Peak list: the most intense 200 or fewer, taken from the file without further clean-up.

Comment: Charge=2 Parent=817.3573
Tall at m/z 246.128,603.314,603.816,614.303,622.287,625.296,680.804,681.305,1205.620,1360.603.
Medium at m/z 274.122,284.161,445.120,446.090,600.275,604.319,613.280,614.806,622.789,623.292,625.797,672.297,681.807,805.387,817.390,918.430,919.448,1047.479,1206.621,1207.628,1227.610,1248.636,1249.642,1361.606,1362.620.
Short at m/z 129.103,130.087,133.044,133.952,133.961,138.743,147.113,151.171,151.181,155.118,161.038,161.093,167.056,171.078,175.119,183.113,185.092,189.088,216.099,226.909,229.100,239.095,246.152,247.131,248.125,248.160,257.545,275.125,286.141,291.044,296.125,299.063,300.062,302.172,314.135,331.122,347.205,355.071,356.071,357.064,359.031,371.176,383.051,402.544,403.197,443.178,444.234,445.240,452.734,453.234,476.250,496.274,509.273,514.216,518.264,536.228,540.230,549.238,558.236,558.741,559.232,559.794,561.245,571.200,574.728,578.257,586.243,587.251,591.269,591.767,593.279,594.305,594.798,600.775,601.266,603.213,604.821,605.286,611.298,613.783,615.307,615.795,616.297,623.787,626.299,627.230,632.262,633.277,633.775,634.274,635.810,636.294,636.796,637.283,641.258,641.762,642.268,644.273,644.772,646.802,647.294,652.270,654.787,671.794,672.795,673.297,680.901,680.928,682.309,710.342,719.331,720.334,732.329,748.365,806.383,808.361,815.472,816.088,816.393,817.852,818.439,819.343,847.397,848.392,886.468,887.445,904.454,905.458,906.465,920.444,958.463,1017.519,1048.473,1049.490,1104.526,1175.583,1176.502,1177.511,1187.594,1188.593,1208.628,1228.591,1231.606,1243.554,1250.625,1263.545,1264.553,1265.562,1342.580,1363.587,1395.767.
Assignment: C[Carbamidomethyl]LPSEEAQNEETAR (prob. 0.99)
Chemical formula: C64H104N20O28S | Precursor mass error: -3.0 ppm | Intensity explained: 38% | Cleavages seen: 11 of 13 | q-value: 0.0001 | Protein: WW domain-containing oxidoreductase (AABR07043897.1, A0ABK0LQK5) | Observed mass: 1632.700 Da | Order not shown by the fragments: C1-L2, T12-A13
Assignments: a1 = 133.044 | y1 = 175.119 | a2 = 246.128 | a2 isotope = 247.131 | b2 = 274.122 | b2 isotope = 275.125 | internal PSE-H2O = 296.125 | internal PSE = 314.135 | y3 = 347.205 | b3 = 371.176 | internal PSEE = 443.178 | y4 = 476.250 | internal PSEEA = 514.216 | y5 = 605.286 | y12-H2O^2+ = 671.794 | y12-NH3^2+ = 672.297 | y12-NH3^2+ isotope = 672.795 | y12-NH3^2+ 2nd isotope = 673.297 | y12^2+ = 680.804 | y12^2+ isotope = 681.305 | y12^2+ 2nd isotope = 681.807 | y12^2+ 3rd isotope = 682.309 | y6 = 719.331 | y6 isotope = 720.334 | prec-H2O^2+ = 808.361 | y7 = 847.397 | y8 = 918.430 | y9 = 1047.479 | y9 isotope = 1048.473 | y10 = 1176.502 | y10 isotope = 1177.511 | y11 = 1263.545 | y11 isotope = 1264.553 | y11 2nd isotope = 1265.562 | y12-H2O = 1342.580 | y12 = 1360.603 | y12 isotope = 1361.606 | y12 2nd isotope = 1362.620

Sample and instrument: Origin (species): Rattus norvegicus. Sample conditions: strain: Sprague-Dawley; material: primary hippocampal neurons; extract: streptavidin pull-down of biotinylated proteins. The sample was digested using trypsin. MS2 fragmentation method: HCD.